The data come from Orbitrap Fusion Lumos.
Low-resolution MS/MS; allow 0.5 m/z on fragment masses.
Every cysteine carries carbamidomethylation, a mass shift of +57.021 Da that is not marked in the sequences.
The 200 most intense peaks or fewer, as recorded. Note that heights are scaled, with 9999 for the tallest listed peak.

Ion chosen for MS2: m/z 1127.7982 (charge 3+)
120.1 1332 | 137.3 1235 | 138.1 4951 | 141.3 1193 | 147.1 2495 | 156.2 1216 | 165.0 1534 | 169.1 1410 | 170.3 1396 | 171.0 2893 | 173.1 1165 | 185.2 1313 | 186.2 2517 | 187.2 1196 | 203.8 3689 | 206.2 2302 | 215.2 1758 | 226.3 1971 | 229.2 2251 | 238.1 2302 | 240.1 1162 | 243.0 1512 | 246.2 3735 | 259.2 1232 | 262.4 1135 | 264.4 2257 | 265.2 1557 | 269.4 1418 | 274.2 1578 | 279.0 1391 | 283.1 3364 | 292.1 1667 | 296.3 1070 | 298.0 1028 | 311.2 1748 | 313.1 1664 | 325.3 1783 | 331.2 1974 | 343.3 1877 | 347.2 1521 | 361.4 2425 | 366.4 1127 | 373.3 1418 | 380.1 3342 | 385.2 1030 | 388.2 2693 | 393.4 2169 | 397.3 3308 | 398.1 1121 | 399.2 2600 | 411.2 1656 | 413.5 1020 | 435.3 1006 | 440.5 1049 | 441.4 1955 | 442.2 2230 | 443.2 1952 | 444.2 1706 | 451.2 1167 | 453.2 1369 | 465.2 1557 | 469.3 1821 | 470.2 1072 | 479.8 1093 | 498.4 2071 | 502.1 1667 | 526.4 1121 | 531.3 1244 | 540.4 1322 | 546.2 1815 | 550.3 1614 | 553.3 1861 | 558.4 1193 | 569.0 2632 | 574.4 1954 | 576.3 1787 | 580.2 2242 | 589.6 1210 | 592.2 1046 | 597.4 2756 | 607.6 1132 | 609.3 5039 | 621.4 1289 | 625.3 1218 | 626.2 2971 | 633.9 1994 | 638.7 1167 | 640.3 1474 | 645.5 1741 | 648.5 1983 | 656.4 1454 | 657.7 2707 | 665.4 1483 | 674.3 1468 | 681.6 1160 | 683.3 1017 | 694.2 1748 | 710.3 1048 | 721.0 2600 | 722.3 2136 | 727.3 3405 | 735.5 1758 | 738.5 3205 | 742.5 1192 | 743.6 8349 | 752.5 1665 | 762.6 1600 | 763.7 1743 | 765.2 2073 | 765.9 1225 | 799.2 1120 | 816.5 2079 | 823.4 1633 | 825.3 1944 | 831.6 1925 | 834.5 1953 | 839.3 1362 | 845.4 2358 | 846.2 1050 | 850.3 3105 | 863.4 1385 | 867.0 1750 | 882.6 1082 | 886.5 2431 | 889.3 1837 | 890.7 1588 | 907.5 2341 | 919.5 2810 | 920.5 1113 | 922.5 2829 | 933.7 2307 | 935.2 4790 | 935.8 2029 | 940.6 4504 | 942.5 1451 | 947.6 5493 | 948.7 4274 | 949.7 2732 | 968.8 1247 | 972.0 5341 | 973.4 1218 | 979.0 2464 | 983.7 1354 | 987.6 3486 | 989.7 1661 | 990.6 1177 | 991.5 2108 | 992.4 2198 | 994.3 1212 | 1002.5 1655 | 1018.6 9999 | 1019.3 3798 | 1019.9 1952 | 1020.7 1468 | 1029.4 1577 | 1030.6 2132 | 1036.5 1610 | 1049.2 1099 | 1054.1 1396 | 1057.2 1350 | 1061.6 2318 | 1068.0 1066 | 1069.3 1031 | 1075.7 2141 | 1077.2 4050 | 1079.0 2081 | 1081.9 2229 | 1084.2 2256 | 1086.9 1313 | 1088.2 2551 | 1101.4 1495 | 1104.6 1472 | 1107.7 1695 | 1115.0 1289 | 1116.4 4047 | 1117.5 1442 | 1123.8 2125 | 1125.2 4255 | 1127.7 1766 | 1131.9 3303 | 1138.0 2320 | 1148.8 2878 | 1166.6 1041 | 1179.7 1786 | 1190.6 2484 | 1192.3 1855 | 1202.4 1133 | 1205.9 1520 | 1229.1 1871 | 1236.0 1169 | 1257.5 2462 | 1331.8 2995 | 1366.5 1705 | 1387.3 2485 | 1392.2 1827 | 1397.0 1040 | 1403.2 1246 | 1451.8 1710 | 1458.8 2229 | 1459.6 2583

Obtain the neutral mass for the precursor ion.
3380.373 Da; that is (m/z − 1.00728) times 3.

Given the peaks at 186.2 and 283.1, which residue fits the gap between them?
It works out to 96.9, which fits proline (P) (residue mass 97.1).

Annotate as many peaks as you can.
immonium F at 120.1 | y1 at 147.1 | b2 at 186.2 | y2 at 246.2 | b3 at 283.1 | y3 at 361.4 | b4 at 380.1 | b7 at 609.3 | y6 at 656.4 | b8 at 738.5 | y7 at 743.6 | y8 at 890.7 | y9 at 947.6 | y10 at 1018.6 | b19²⁺ at 1061.6 | b20-H3PO4²⁺ at 1077.2 | y11 at 1131.9 | y13 at 1331.8 | y24²⁺ at 1387.3 | b14 at 1458.8

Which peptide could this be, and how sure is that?
1) NAPPGGDEPLAET(+79.97)ES(+79.97)ES(+79.97)EAELAGFSPVVDVK (prob. 99%)

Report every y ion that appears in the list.
y1, y2, y3, y6, y7, y8, y9, y10, y11, y13 and y24.

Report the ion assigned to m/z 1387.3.
The m/z 1387.3 peak is y24²⁺, meaning the last 24 residues (EPLAETESESEAELAGFSPVVDVK), charge 2+.

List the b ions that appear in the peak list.
b2, b3, b4, b7, b8, b14 and b19.

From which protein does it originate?
Reticulophagy regulator 2 (RETREG2, Q8NC44), residues 267 to 297.